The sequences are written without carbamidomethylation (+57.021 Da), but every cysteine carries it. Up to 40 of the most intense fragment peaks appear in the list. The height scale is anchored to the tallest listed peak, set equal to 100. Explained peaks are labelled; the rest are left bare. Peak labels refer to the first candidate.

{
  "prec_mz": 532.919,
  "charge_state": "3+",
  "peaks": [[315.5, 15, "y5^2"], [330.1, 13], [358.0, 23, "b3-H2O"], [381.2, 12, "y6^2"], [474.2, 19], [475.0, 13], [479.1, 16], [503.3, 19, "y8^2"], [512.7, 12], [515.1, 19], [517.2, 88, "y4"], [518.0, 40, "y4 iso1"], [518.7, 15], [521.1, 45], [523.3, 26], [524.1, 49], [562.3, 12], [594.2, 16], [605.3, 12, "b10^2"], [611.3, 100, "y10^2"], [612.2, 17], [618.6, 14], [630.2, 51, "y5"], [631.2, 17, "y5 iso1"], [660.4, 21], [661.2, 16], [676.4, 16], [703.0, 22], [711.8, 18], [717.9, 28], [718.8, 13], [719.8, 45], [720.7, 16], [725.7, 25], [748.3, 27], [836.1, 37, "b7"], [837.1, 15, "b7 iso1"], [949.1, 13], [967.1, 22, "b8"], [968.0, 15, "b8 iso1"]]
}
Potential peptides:
#1 EFVSEEDMIEQIK (confidence 99%)
PTMs: none
Molecular formula: C69H109N15O26S
Bonds covered: 6 of 12
Precursor neutral mass: 1595.735 Da
Stretches of unproven order: E1-V3, S4-E5, E6-D7, Q11-K13

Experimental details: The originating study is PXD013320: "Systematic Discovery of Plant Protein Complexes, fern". The sample analysed here came from Ceratopteris richardii. Conditions of this sample: run type: fraction series; material: frond extract; extract: native extract, size exclusion chromatography. The proteins underwent trypsin digestion. Measured on Orbitrap Fusion. Fragments were measured at unit resolution, so match them within 0.5 m/z.